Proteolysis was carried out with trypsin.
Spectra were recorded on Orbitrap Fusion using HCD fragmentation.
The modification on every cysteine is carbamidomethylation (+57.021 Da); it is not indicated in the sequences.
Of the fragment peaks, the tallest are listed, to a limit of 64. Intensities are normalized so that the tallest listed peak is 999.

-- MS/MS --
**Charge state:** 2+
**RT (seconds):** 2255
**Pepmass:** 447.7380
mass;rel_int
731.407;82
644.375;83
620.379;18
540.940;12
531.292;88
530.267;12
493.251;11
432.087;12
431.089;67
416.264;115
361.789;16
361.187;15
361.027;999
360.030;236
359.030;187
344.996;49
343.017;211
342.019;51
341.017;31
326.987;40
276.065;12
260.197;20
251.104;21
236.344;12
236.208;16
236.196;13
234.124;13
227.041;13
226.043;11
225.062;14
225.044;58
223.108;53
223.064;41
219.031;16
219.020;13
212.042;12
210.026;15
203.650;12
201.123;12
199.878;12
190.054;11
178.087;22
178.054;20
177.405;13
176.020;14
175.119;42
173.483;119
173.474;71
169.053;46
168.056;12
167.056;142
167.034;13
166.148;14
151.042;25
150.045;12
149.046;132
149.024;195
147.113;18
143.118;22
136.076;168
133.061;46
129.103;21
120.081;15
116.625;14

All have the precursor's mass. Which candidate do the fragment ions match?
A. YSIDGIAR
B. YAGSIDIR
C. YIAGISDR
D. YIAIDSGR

(A)

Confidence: almost certain, 99%
Matched peaks:
  136.076 immonium Y
  175.119 y1
  223.108 a2
  251.104 b2
  416.264 y4
  531.292 y5
  644.375 y6
  731.407 y7